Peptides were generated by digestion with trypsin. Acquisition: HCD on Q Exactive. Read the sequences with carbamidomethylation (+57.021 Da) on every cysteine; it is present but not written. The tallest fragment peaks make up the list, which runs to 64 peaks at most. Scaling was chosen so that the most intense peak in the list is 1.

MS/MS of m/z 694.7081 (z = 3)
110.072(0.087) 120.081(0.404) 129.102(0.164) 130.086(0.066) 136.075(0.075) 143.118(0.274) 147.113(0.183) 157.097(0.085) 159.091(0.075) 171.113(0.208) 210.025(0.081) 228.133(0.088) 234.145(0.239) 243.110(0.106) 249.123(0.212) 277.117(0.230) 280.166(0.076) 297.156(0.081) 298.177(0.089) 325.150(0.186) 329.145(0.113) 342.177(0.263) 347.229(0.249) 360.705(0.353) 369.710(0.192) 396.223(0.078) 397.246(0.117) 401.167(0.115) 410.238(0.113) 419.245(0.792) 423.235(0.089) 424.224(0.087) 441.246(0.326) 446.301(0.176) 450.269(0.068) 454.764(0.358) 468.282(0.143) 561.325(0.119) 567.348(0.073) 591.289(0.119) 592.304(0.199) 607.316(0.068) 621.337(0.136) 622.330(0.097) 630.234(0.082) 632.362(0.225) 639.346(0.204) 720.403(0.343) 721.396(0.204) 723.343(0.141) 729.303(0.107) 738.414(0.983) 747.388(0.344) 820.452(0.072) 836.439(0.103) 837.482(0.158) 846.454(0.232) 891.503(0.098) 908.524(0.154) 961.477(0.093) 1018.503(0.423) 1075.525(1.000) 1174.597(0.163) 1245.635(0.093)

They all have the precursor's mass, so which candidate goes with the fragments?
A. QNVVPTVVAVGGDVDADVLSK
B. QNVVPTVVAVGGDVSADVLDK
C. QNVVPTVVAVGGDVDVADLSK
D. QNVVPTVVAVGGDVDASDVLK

Option A, QNVVPTVVAVGGDVDADVLSK.

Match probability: 99%
Labelled peaks:
  129.10 y1-18
  130.09 y1-17
  143.12 internal-VA-28
  147.11 y1
  157.10 internal-VG
  171.11 internal-VA
  228.13 internal-AVG
  234.15 y2
  243.11 b2
  280.17 internal-VPT-18
  298.18 internal-VPT
  325.15 b3-17
  329.15 internal-VGGD
  342.18 b3
  347.23 y3
  397.25 internal-VVPT
  401.17 internal-DVDA
  410.24 internal-NVVP
  423.24 b4-18
  424.22 b4-17
  441.25 b4
  446.30 y4
  468.28 internal-PTVVA
  561.33 y5
  567.35 internal-PTVVAV
  621.34 b6-18
  632.36 y6
  639.35 b6
  720.40 b7-18
  721.40 b7-17
  738.41 b7
  747.39 y7
  820.45 b8-17
  837.48 b8
  846.45 y8
  891.50 b9-17
  908.52 b9
  961.48 y9
  1018.50 y10
  1075.53 y11
  1174.60 y12
  1245.64 y13